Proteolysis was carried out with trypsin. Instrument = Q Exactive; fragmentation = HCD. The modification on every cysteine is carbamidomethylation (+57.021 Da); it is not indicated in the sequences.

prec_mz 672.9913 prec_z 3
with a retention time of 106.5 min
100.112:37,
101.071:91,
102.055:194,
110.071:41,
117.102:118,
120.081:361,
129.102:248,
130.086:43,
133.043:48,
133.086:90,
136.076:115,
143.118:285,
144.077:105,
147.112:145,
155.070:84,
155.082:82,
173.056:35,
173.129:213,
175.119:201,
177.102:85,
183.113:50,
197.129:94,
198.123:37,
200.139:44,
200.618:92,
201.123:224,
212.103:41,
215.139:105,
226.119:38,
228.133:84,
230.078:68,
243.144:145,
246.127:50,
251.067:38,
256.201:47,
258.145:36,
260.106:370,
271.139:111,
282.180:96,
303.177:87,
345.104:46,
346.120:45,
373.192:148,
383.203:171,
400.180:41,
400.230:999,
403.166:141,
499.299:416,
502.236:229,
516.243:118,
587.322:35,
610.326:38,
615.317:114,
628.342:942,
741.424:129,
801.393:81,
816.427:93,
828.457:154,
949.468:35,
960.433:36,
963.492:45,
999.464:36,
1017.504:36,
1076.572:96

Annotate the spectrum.
imm. E at 102.055, imm. C(cam) at 133.043, internal PG at 155.082, internal DG at 173.056, internal SI-CO at 173.129, y1 at 175.119, internal SI-H2O at 183.113, internal VP at 197.129, y4++ at 200.618, internal SI at 201.123, internal IT at 215.139, internal PGA at 226.119, internal DGG at 230.078, b2 at 260.106, y3 at 303.177, internal DGGD at 345.104, b3 at 373.192, y4-NH3 at 383.203, y4 at 400.230, internal CLE at 403.166, y5 at 499.299, b4 at 502.236, a5 at 587.322, y6-H2O at 610.326, b5 at 615.317, y6 at 628.342, y7 at 741.424, y8 at 828.457, b8 at 960.433

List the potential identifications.
1. VCLEITEDGGDSIEVPGAR	very strong, 99%

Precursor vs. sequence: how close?
That is an error of +2.5 ppm, since the calculated m/z is 672.9896.

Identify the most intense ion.
For m/z 400.230, the assignment is y4: the last 4 residues (PGAR), charge 1+.